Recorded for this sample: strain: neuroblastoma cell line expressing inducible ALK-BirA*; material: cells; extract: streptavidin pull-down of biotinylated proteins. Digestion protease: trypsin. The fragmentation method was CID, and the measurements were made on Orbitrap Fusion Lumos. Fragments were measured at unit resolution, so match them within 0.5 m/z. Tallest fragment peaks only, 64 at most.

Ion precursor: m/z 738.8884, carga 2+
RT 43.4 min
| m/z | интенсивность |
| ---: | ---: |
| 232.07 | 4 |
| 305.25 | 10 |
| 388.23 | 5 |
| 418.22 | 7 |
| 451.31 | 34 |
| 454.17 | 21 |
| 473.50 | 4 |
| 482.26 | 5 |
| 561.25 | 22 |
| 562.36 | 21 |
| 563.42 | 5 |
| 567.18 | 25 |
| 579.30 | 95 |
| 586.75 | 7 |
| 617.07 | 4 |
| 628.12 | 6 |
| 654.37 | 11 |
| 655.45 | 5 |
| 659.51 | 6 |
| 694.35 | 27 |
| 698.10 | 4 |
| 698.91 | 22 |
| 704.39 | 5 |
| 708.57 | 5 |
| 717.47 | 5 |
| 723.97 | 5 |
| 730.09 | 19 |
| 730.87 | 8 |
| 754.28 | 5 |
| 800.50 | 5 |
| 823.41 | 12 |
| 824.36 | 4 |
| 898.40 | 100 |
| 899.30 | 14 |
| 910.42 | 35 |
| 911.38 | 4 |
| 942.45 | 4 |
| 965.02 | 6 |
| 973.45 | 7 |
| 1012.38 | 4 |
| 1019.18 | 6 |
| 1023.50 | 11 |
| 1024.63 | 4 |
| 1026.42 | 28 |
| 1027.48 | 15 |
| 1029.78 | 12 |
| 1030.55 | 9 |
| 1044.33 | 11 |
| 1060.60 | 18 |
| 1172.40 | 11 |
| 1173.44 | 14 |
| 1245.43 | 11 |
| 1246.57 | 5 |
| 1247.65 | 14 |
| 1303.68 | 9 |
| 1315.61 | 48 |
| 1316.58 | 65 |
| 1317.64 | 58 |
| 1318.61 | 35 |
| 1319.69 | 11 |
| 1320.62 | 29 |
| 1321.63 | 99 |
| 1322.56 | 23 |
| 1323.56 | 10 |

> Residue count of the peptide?
It contains 7 residues.

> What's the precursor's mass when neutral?
In daltons, 1475.762, from (m/z − 1.00728) × 2.

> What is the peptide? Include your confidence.
  (+304.21)-C(+45.99)ISEDQK(+304.21), probability 0.99

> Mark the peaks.
y1 (451.31); b1 (454.17); y2-H2O (561.25); b2 (567.18); y2 (579.30); b3 (654.37); b3 M+1 (655.45); y3 (694.35); precursor-H2O^2+ (730.09); y4 (823.41); y4 M+1 (824.36); b5 (898.40); b5 M+1 (899.30); y5 (910.42); y5 M+1 (911.38); y6 (1023.50); y6 M+1 (1024.63); b6 (1026.42); b6 M+1 (1027.48)

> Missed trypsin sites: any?
No site was missed.

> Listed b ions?
b1, b2, b3, b5 and b6.

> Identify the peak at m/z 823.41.
The peak at m/z 823.41 is y4: the last 4 residues (EDQK), charge 1+.

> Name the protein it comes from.
Cell growth-regulating nucleolar protein (LYAR, Q9NX58), residues 51 to 57.